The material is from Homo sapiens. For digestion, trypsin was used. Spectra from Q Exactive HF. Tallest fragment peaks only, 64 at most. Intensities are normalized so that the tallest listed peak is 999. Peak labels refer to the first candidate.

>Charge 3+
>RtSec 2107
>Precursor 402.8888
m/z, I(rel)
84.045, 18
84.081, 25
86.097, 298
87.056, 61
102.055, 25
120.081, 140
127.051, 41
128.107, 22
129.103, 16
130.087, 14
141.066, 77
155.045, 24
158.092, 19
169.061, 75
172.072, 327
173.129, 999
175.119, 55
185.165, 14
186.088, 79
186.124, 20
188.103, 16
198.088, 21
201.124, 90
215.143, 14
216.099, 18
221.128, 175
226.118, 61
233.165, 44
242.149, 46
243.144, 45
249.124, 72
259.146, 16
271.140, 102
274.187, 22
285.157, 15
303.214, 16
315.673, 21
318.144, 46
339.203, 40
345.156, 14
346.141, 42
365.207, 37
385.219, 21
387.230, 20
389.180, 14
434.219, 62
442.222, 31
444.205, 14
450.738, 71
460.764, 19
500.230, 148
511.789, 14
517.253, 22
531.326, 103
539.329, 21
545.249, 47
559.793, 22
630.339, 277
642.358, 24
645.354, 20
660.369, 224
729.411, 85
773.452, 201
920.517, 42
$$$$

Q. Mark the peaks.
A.
| m/z | ion |
|---|---|
| 303.214 | y2+ +RK |
| 531.326 | y4+ +EV |
| 660.369 | y5+ +E |
| 773.452 | y6+ +L |
| 387.230 | y6++ |
| 920.517 | y7+ +F |
| 460.764 | y7++ |
| 186.088 | b2+ +AN |
| 129.103 | y1-H2O+ |
| 130.087 | y1-NH3+ |
| 642.358 | y5-H2O+ |
| 559.793 | y9-NH3++ |
| 169.061 | b2-NH3+ |
| 158.092 | a2+ |
| 385.219 | internal-EVR |
| 84.045 | imm(E-H2O) |
| 84.081 | imm(K-NH3) |
| 86.097 | imm(L/I) |
| 87.056 | imm(N) |
| 102.055 | imm(E) |
| 120.081 | imm(F) |

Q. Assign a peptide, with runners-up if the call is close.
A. ANTFLEEVRK, 99%